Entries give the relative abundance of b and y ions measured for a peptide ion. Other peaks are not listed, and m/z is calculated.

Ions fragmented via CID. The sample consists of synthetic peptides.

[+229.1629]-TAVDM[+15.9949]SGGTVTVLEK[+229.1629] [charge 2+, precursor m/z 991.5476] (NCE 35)
331.218|105 [b(1)]
376.276|316 [y(1)]
402.255|158 [b(2)]
501.323|211 [b(3)]
505.318|211 [y(2)]
616.350|1000 [b(4)]
618.402|316 [y(3)]
717.471|158 [y(4)]
763.386|105 [b(5)]
818.518|263 [y(5)]
850.418|105 [b(6)]
917.587|105 [y(6)]
964.461|158 [b(8)]
1065.508|53 [b(9)]
1075.656|53 [y(8)]
1132.677|158 [y(9)]
1164.577|105 [b(10)]
1219.710|105 [y(10)]
1265.625|53 [b(11)]
1364.693|105 [b(12)]
1366.745|474 [y(11)]
1477.777|105 [b(13)]
1481.772|158 [y(12)]
1580.840|53 [y(13)]
1606.820|158 [b(14)]

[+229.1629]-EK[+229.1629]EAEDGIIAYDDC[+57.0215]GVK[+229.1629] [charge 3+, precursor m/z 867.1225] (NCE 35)
358.739|20 [b(2)^2]
359.213|50 [b(1)]
376.276|360 [y(1)]
404.215|10 [y(5)^2]
423.260|60 [b(3)^2]
458.779|40 [b(4)^2]
461.729|80 [y(6)^2]
475.344|40 [y(2)]
523.300|110 [b(5)^2]
532.366|230 [y(3)]
543.260|140 [y(7)^2]
578.779|80 [y(8)^2]
580.814|910 [b(6)^2]
609.324|430 [b(7)^2]
635.321|70 [y(9)^2]
665.866|1000 [b(8)^2]
692.396|340 [y(4)]
716.471|40 [b(2)]
720.374|70 [y(11)^2]
722.408|660 [b(9)^2]
757.927|840 [b(10)^2]
777.887|30 [y(12)^2]
807.423|540 [y(5)]
839.459|450 [b(11)^2]
842.409|40 [y(13)^2]
845.513|460 [b(3)]
877.927|70 [y(14)^2]
896.972|300 [b(12)^2]
916.550|20 [b(4)]
922.450|490 [y(6)]
942.448|30 [y(15)^2]
954.486|390 [b(13)^2]
1034.501|180 [b(14)^2]
1045.593|30 [b(5)]
1063.012|190 [b(15)^2]
1085.513|410 [y(7)]
1112.546|260 [b(16)^2]
1121.077|10 [y(16)^2]
1156.551|560 [y(8)]
1160.620|100 [b(6)]
1217.641|60 [b(7)]
1269.635|200 [y(9)]
1330.725|100 [b(8)]
1382.719|20 [y(10)]
1439.740|240 [y(11)]
1443.810|80 [b(9)]
1514.847|100 [b(10)]
1554.767|40 [y(12)]
1754.847|10 [y(14)]

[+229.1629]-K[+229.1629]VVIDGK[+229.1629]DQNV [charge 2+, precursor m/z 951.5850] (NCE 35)
559.306|20 [y(8)^2]
587.428|120 [b(1)]
658.375|20 [y(10)^2]
686.497|70 [b(2)]
714.481|70 [b(7)^2]
771.995|1000 [b(8)^2]
785.565|100 [b(3)]
832.473|20 [y(5)]
836.024|70 [b(9)^2]
889.494|690 [y(6)]
893.046|350 [b(10)^2]
898.649|80 [b(4)]
1004.521|80 [y(7)]
1013.676|760 [b(5)]
1070.697|10 [b(6)]
1117.605|70 [y(8)]
1216.673|60 [y(9)]
1315.742|100 [y(10)]

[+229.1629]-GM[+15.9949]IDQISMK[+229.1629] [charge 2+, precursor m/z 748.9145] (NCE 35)
376.276|400 [y(1)]
594.348|400 [y(3)]
662.338|400 [b(4)]
707.432|200 [y(4)]
835.491|1000 [y(5)]

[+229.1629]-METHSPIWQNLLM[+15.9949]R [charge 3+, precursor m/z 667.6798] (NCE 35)
322.154|87 [y(2)]
331.686|130 [y(5)^2]
361.211|87 [b(1)]
364.684|261 [b(4)^2]
408.200|783 [b(5)^2]
435.238|217 [y(3)]
456.726|348 [b(6)^2]
488.755|87 [y(7)^2]
490.253|696 [b(2)]
513.268|739 [b(7)^2]
545.297|174 [y(8)^2]
548.323|130 [y(4)]
591.301|348 [b(3)]
593.824|1000 [y(9)^2]
606.308|348 [b(8)^2]
637.340|913 [y(10)^2]
705.869|87 [y(11)^2]
727.358|435 [b(10)^2]
728.360|826 [b(4)]
756.393|478 [y(12)^2]
783.900|217 [b(11)^2]
790.424|522 [y(6)]
815.392|957 [b(5)]
820.914|87 [y(13)^2]
840.443|174 [b(12)^2]
912.445|391 [b(6)]
913.960|522 [b(13)^2]
976.503|826 [y(7)]
1025.529|87 [b(7)]
1089.587|87 [y(8)]
1186.640|304 [y(9)]
1273.672|87 [y(10)]

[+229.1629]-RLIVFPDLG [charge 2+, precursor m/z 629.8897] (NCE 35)
401.203|40 [y(4)]
429.792|50 [b(5)^2]
478.318|30 [b(6)^2]
535.832|1000 [b(7)^2]
548.271|40 [y(5)]
592.374|170 [b(8)^2]
612.439|20 [b(3)]
711.508|50 [b(4)]
858.576|110 [b(5)]
1070.656|20 [b(7)]

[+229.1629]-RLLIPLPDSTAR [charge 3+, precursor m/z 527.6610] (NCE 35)
175.119|40 [y(1)]
193.639|30 [b(1)^2]
250.181|40 [b(2)^2]
306.723|130 [b(3)^2]
323.661|200 [y(6)^2]
347.204|20 [y(3)]
363.265|210 [b(4)^2]
386.271|10 [b(1)]
411.792|580 [b(5)^2]
428.730|50 [y(8)^2]
434.236|500 [y(4)]
468.334|860 [b(6)^2]
499.355|10 [b(2)]
516.860|20 [b(7)^2]
549.263|80 [y(5)]
574.374|1000 [b(8)^2]
612.439|60 [b(3)]
617.890|30 [b(9)^2]
646.315|830 [y(6)]
668.414|100 [b(10)^2]
703.932|130 [b(11)^2]
725.523|200 [b(4)]
759.400|50 [y(7)]
856.452|200 [y(8)]
935.660|100 [b(6)]

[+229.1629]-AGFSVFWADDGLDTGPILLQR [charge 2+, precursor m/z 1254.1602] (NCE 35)
358.229|20 [b(2)]
416.262|10 [y(3)]
505.297|90 [b(3)]
529.346|20 [y(4)]
592.329|150 [b(4)]
691.398|240 [b(5)]
739.482|40 [y(6)]
796.504|140 [y(7)]
838.466|320 [b(6)]
897.552|940 [y(8)]
958.499|10 [y(17)^2]
1012.579|100 [y(9)]
1024.545|180 [b(7)]
1095.583|160 [b(8)]
1125.663|30 [y(10)]
1182.684|1000 [y(11)]
1210.609|500 [b(9)]
1297.711|560 [y(12)]
1325.636|770 [b(10)]
1382.658|40 [b(11)]
1412.738|140 [y(13)]
1483.775|200 [y(14)]
1495.742|80 [b(12)]
1610.769|460 [b(13)]
1669.854|170 [y(15)]
1711.817|50 [b(14)]
1768.838|40 [b(15)]
1816.923|140 [y(16)]
1915.991|20 [y(17)]
1978.975|30 [b(17)]

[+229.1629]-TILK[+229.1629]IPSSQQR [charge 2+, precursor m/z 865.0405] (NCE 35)
303.178|30 [y(2)]
331.218|150 [b(1)]
431.236|20 [y(3)]
444.302|190 [b(2)]
514.368|50 [b(5)^2]
518.268|40 [y(4)]
557.386|180 [b(3)]
586.851|90 [y(8)^2]
605.300|40 [y(5)]
606.410|30 [b(7)^2]
643.393|110 [y(9)^2]
699.935|210 [y(10)^2]
702.353|1000 [y(6)]
713.955|40 [b(9)^2]
777.985|200 [b(10)^2]
815.437|530 [y(7)]
914.644|610 [b(4)]
1027.728|670 [b(5)]
1124.781|10 [b(6)]
1172.695|290 [y(8)]
1211.813|20 [b(7)]
1285.779|260 [y(9)]
1298.845|20 [b(8)]
1398.863|160 [y(10)]
1426.903|40 [b(9)]
1554.962|170 [b(10)]

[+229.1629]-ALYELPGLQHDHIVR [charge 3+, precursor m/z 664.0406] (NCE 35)
274.187|50 [y(2)]
301.207|60 [b(1)]
387.271|90 [y(3)]
388.712|110 [y(6)^2]
414.291|90 [b(2)]
452.741|20 [y(7)^2]
509.283|100 [y(8)^2]
524.330|610 [y(4)]
537.794|90 [y(9)^2]
577.355|360 [b(3)]
586.320|770 [y(10)^2]
639.357|380 [y(5)]
642.862|450 [y(11)^2]
676.382|50 [b(10)^2]
706.397|1000 [b(4)]
707.383|370 [y(12)^2]
733.896|490 [b(11)^2]
776.416|490 [y(6)]
788.915|120 [y(13)^2]
802.425|420 [b(12)^2]
819.481|980 [b(5)]
845.457|70 [y(14)^2]
858.967|170 [b(13)^2]
904.475|260 [y(7)]
908.501|380 [b(14)^2]
916.534|110 [b(6)]
973.556|180 [b(7)]
1017.559|40 [y(8)]
1074.580|100 [y(9)]
1086.640|90 [b(8)]
1171.633|270 [y(10)]
1214.698|100 [b(9)]

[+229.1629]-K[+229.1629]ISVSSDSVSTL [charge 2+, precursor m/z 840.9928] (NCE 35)
530.842|30 [b(6)^2]
587.428|60 [b(1)]
588.355|1000 [b(7)^2]
631.871|640 [b(8)^2]
681.406|650 [b(9)^2]
700.512|40 [b(2)]
708.341|10 [y(7)]
724.922|610 [b(10)^2]
775.445|250 [b(11)^2]
787.544|30 [b(3)]
795.373|20 [y(8)]
886.613|80 [b(4)]
973.645|30 [b(5)]
1060.677|10 [b(6)]
1175.704|50 [b(7)]
1262.736|30 [b(8)]
1361.804|50 [b(9)]
1448.836|10 [b(10)]